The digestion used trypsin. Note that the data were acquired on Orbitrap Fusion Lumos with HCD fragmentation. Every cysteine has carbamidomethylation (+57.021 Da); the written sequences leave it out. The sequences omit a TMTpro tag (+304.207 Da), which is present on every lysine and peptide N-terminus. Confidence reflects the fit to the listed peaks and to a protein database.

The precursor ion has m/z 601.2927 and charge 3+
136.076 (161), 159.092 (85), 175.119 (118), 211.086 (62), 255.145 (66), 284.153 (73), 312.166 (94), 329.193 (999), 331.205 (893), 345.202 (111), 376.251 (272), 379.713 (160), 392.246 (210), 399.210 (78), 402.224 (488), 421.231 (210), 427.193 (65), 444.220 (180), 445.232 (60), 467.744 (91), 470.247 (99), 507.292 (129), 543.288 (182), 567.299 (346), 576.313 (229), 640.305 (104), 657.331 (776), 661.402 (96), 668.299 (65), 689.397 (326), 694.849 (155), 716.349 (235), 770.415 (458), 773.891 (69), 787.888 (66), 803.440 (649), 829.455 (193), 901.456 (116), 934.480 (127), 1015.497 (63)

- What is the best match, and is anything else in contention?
  AMS[+79.9663]LNMLNVDGPR, confident

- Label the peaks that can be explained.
  y1 (175.119); y2-17 (255.145); y3-17 (312.166); y3 (329.193); b1 (376.251); y4-17 (427.193); y4 (444.220); b2 (507.292); y5 (543.288); b3-98 (576.313); y6-17 (640.305); y6 (657.331); b4-98 (689.397); y7 (770.415); b5-98 (803.440); y8 (901.456); b6-98 (934.480); y9 (1015.497)

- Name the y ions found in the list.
  y1, y3, y4, y5, y6, y7, y8 and y9.

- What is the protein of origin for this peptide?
  Kinesin light chain 3 (Klc3, Q91W40), residues 465 to 477.

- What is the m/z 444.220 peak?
  The ion at m/z 444.220 is y4, corresponding to the last 4 residues (DGPR), charge 1+.

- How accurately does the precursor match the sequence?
  The m/z should be 601.2936 in theory, so the error is -1.4 ppm.